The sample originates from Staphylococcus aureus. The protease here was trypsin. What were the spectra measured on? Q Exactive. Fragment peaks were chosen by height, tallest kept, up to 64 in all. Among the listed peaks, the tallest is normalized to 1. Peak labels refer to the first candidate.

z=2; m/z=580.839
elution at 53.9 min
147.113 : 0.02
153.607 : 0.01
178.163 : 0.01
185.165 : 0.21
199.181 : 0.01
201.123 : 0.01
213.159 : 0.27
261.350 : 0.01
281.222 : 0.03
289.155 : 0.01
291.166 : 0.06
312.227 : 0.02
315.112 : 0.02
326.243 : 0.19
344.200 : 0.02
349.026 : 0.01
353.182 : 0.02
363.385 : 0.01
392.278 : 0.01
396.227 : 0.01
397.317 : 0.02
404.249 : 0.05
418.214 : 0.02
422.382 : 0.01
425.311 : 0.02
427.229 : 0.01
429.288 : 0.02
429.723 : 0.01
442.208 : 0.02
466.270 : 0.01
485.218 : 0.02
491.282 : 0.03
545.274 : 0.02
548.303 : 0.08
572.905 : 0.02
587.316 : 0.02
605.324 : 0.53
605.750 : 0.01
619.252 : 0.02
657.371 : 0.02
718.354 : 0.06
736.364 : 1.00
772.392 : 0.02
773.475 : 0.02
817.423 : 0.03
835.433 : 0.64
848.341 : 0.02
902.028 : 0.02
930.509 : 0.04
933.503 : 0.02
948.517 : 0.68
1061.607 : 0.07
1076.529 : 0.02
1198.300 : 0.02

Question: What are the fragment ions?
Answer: {"y1+": 147.113, "a2+": 185.165, "internal SL": 201.123, "b2+": 213.159, "y3+": 291.166, "b3+": 326.243, "internal LVM": 344.200, "a4+": 397.317, "y4+": 404.249, "b4+": 425.311, "y5+": 491.282, "y6+": 548.303, "y7-H2O+": 587.316, "y7+": 605.324, "y8-H2O+": 718.354, "y8+": 736.364, "y9-H2O+": 817.423, "y9+": 835.433, "y10-H2O+": 930.509, "y10+": 948.517, "y11+": 1061.607}

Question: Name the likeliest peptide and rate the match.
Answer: VLLVMGGSLGSK
Estimated confidence: high

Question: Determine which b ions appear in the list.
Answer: b2, b3 and b4.